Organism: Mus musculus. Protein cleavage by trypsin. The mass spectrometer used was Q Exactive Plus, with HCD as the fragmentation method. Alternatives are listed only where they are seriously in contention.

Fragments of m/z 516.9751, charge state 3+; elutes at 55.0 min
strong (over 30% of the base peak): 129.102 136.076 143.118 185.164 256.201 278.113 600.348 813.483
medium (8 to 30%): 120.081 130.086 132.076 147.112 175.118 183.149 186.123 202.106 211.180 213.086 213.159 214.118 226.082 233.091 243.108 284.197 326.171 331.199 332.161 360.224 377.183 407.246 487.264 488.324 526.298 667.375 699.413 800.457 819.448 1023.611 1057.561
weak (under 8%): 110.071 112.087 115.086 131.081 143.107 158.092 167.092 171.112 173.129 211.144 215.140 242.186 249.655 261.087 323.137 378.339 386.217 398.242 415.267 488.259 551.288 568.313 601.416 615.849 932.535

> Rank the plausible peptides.
* [Carbamidomethyl]-LINQPLPDLKNVK - probable, 85%

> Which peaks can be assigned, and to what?
129.102 -> y1-18 | 130.086 -> y1-17 | 143.118 -> a1 | 147.112 -> y1 | 171.112 -> b1 | 256.201 -> a2 | 284.197 -> b2 | 326.171 -> int(LPD) | 360.224 -> y3 | 398.242 -> b3 | 407.246 -> y7^2 | 488.324 -> y4 | 526.298 -> b4 | 568.313 -> int(PDLKN) | 667.375 -> int(PDLKNV) | 699.413 -> y6-17 | 813.483 -> y7 | 1023.611 -> y9

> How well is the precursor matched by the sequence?
The theoretical value, m/z 516.9751, yields a relative error of 0.0 ppm.

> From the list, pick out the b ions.
b1, b2, b3 and b4.

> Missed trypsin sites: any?
Missed cleavage count: 1; located after K10.

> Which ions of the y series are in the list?
y1, y3, y4, y7 and y9.